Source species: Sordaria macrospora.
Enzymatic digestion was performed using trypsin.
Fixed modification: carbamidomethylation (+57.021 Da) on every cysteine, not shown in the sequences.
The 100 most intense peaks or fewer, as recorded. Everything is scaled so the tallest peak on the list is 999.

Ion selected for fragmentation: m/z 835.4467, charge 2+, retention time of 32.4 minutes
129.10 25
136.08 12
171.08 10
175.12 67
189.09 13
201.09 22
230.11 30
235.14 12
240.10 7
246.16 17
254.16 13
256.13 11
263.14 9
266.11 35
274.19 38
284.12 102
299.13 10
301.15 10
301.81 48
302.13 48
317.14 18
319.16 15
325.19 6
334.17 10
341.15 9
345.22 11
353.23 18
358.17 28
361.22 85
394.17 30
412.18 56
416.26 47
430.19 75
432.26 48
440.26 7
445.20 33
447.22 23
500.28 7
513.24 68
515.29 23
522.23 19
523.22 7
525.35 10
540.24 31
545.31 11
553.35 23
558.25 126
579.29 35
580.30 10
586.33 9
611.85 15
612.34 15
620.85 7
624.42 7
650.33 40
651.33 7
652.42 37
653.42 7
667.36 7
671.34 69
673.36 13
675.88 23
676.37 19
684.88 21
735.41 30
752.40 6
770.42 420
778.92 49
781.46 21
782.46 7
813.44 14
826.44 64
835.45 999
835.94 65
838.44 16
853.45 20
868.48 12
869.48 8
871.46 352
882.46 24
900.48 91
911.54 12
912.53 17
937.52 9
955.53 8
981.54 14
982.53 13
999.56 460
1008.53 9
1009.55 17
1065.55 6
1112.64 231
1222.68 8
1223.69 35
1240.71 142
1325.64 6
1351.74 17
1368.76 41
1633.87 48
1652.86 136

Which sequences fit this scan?
[Acetyl]-ASTQQIKTPQEAVAR 99%

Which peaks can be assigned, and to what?
175.12 is y1, 246.16 is y2, 345.22 is y3, 416.26 is y4, 545.31 is y5, 673.36 is y6, 770.42 is y7, 871.46 is y8, 999.56 is y9, 500.28 is y9(2+), 1112.64 is y10, 1240.71 is y11, 620.85 is y11(2+), 1368.76 is y12, 684.88 is y12(2+), 735.41 is y13(2+), 778.92 is y14(2+), 201.09 is b2, 302.13 is b3, 430.19 is b4, 558.25 is b5, 671.34 is b6, 900.48 is b8, 752.40 is y7-18, 853.45 is y8-18, 981.54 is y9-18, 982.53 is y9-17, 1222.68 is y11-18, 611.85 is y11-18(2+), 612.34 is y11-17(2+), 1351.74 is y12-17, 675.88 is y12-18(2+), 676.37 is y12-17(2+), 284.12 is b3-18, 412.18 is b4-18, 540.24 is b5-18, 882.46 is b8-18, 826.44 is precursor-18(2+), 835.45 is precursor(2+), 171.08 is int ST-18, 189.09 is int ST, 230.11 is int TQ, 299.13 is int STQ-18, 317.14 is int STQ, 358.17 is int TQQ, 445.20 is int STQQ

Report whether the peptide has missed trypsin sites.
It contains 1, located after K7.

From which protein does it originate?
Sulfite reductase [NADPH] subunit beta (SMACR_07163, A0A8S8ZTY8), residues 2 to 16.

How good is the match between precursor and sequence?
The m/z calculates to 835.4470, so the error is -0.4 ppm.